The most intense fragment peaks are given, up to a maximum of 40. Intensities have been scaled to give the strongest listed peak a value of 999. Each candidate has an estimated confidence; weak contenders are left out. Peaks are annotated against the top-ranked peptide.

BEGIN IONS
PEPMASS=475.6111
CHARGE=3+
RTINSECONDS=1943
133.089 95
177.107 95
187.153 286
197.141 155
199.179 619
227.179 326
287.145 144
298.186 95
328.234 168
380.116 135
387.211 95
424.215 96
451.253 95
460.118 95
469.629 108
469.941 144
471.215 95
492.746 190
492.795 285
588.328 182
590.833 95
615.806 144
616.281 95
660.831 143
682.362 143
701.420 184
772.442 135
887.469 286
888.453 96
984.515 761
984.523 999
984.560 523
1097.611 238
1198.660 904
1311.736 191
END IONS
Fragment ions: 588.328: y4; 701.420: y5 +I; 772.442: y6 +A; 887.469: y7 +D; 984.523: y8 +P; 1097.611: y9 +L; 1198.660: y10 +T; 1311.736: y11 +L; 227.179: b2 +LL; 590.833: y10-H2O^2; 199.179: a2; 469.941: precursor-NH3^3
Best candidate: LLTLPDAIHYLR (0.99)
Chemical formula: C67H109N17O17
Calculated monoisotopic mass: 1423.8187 Da
Error: -5.1 ppm
Share of listed intensity explained: 51%
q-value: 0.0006
Observed mass: 1423.811 Da
Residues the ladder does not order: H9-R12

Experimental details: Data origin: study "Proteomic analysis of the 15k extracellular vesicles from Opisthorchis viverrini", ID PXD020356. The sample was obtained from Opisthorchis viverrini. 15k EVs trypsin-shaved for surface peptides; sonicated to release cargo; pellet solubilised in Triton X-100/SDS for membrane proteins; SDS-PAGE in-gel digestion; Zip-Tip desalting; nanoLC C18 3-40% acetonitrile gradient; TripleTOF 6600 positive-mode IDA. Conditions of this sample: material: extracellular vesicles pelleting at 15,000 g (microvesicles); extract: EV cargo (luminal) proteins. Proteolysis was carried out with trypsin. The measurements were made on TripleTOF 6600.